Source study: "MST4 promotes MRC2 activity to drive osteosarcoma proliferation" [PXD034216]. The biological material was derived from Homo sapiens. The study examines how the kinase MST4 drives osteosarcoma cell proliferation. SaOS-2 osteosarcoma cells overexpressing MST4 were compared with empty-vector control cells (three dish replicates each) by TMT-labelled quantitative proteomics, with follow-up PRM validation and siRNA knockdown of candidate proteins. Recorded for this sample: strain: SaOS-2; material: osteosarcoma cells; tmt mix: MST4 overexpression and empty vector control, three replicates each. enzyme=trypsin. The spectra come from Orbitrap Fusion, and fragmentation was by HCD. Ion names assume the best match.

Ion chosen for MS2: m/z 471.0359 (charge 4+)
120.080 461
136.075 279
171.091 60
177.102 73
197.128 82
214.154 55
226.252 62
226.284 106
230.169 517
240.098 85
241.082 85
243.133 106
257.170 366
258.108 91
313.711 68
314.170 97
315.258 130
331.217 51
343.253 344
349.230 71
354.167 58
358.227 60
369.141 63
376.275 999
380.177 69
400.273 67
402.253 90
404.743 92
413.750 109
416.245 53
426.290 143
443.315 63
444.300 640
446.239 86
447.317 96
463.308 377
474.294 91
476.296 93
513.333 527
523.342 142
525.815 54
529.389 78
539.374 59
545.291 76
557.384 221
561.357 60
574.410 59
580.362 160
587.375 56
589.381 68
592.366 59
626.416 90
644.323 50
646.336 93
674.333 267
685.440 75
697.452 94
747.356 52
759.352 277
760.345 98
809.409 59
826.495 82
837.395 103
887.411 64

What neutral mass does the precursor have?
Applying (m/z − 1.00728) × 4 yields 1880.114 Da.

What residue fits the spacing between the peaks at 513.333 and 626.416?
It works out to 113.083, which fits leucine or isoleucine (L/I) (residue mass 113.084).

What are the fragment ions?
[(230.169, "tag ion"), (240.098, "int. QE-H2O"), (243.133, "int. IE"), (257.170, "y2²⁺"), (258.108, "int. QE"), (313.711, "y3²⁺"), (314.170, "int. IEA"), (315.258, "a1"), (343.253, "b1"), (349.230, "y4²⁺"), (376.275, "y1"), (404.743, "y5-H2O²⁺"), (413.750, "y5²⁺"), (426.290, "b2-H2O"), (444.300, "b2"), (513.333, "y2"), (529.389, "a3"), (539.374, "b3-H2O"), (557.384, "b3"), (626.416, "y3"), (685.440, "b4"), (697.452, "y4"), (826.495, "y5")]

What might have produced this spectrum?
  [+229.1629]-ITLQEQIEAIHK[+229.1629]	99%